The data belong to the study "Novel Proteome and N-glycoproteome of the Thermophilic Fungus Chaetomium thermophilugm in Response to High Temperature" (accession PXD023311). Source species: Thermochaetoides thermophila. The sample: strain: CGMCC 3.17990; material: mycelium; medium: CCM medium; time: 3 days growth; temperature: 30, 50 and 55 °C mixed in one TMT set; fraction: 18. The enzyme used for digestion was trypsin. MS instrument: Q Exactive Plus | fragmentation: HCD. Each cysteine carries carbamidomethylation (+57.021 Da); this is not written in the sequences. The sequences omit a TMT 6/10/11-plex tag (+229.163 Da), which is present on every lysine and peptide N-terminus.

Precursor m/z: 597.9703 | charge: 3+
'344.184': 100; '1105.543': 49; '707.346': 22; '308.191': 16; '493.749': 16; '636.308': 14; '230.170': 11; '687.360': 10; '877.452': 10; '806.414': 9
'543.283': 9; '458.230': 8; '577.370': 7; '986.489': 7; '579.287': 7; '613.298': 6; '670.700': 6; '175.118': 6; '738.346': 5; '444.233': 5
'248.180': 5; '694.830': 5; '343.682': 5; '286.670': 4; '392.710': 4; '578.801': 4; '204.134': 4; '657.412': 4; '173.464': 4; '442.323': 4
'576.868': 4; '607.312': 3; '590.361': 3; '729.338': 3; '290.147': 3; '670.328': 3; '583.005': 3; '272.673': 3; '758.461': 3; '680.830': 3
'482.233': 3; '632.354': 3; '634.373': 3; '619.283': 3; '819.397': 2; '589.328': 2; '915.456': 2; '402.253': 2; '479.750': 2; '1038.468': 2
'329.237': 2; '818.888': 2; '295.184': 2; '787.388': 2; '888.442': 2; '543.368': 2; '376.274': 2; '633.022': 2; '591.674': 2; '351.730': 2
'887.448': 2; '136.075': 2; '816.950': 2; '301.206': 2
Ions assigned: 344.18 = b4^2+, 1105.54 = y11, 707.35 = y7, 493.75 = b7^2+, 636.31 = y6, 230.17 = intact tag, 687.36 = b4, 877.45 = y9, 806.41 = y8, 543.28 = b8^2+, 458.23 = b6^2+, 986.49 = b7, 579.29 = y5, 175.12 = y1, 286.67 = b3^2+, 392.71 = b5^2+, 578.80 = b9^2+, 607.31 = b10^2+, 290.15 = y5^2+, 670.33 = b4-17, 482.23 = y4, 619.28 = y6-17, 915.46 = b6, 136.08 = imm. Y
Candidate: RGEDPMAVAGPYGSR
Assignment confidence: 0.99
Competing matches: none in contention
Molecular formula: C73[13C]4H123N22[15N]O24S
Calculated monoisotopic mass: 1790.8937 Da
Error: -2.6 ppm
Share of listed intensity explained: 69%
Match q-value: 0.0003
Protein: Eukaryotic translation initiation factor 3 subunit L (CTHT_0026930, G0S6U7)
Position in protein: 173-187
Taxon: Chaetomium thermophilum
Residues the ladder does not order: R1-E3, Y12-S14